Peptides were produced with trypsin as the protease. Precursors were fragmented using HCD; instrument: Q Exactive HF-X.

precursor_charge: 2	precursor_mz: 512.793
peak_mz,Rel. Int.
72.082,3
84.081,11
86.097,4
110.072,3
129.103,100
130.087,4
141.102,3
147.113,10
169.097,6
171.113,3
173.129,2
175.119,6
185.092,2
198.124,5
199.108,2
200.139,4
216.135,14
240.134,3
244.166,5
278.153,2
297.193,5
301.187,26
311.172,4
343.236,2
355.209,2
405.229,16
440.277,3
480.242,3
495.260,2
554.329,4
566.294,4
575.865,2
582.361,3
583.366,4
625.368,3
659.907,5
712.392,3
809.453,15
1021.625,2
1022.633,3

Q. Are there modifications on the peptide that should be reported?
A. No.

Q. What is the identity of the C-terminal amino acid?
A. Lysine, written K.

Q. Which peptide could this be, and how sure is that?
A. SKPSAPAAAPK
Confidence: confident
Not ruled out: nothing close

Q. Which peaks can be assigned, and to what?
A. 147.113: y1, 244.166: y2, 554.329: y6, 625.368: y7, 809.453: y9, 405.229: y9 2+, 216.135: b2, 129.103: y1-H2O, 130.087: y1-NH3, 297.193: y3-H2O, 198.124: b2-H2O, 199.108: b2-NH3, 311.172: b7-H2O 2+, 240.134: internal-APA, 495.260: internal-PSAPAA, 84.081: immonium K-NH3

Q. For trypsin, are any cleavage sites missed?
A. There are none.